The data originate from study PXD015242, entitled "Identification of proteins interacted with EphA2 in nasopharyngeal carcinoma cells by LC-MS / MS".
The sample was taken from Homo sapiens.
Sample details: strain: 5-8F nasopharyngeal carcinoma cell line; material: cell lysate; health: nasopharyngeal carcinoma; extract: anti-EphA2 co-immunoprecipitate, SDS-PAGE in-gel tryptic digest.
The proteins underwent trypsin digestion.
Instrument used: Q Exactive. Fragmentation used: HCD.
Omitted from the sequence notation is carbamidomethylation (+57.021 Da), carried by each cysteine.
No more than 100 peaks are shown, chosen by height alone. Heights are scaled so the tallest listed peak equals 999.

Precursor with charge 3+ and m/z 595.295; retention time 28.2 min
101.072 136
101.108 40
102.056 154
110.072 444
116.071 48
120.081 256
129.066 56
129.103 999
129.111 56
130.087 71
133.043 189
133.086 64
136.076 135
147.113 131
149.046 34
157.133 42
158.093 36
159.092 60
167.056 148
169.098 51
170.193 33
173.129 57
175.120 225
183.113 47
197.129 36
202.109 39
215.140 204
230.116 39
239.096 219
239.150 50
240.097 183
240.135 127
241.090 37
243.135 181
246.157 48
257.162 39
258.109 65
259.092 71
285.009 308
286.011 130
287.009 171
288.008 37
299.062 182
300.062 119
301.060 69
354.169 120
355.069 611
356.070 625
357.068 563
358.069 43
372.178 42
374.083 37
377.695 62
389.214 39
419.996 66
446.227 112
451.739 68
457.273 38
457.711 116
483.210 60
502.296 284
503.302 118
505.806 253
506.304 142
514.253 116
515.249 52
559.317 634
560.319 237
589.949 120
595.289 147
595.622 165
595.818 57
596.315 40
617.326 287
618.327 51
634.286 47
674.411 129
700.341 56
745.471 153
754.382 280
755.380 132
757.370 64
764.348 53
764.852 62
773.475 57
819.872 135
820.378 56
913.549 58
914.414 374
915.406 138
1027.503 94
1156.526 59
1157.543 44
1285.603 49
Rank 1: KQELEEICHDLE[+14.0157]AR
Conf.: highly likely, 90%
Intensity explained: 35% | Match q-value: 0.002 | Organism: Homo sapiens | Neutral mass: 1782.863 Da | Order not fixed by the main ion series: K1-Q2, E3-L4
What each peak is: immonium Q = 101.072; a1 = 101.108; immonium E = 102.056; immonium H = 110.072; immonium C(cam) = 133.043; y1-17 = 158.093; y1 = 175.120; b2-18 = 239.150; b2-17 = 240.135; y4-17(2+) = 243.135; y2 = 246.157; b2 = 257.162; ELE-18 internal = 354.169; ELE internal = 372.178; y6(2+) = 377.695; y3 = 389.214; y7(2+) = 457.711; y4 = 502.296; y4 isotope = 503.302; y8(2+) = 514.253; prec(3+) = 595.289; prec(3+) isotope = 595.622; y5 = 617.326; y5 isotope = 618.327; y10-18(2+) = 634.286; y6 = 754.382; y6 isotope = 755.380; b6 = 757.370; y12(2+) = 764.348; y12(2+) isotope = 764.852; y13-17(2+) = 819.872; y13-17(2+) isotope = 820.378; y7 = 914.414; y8 = 1027.503; y9 = 1156.526; y10 = 1285.603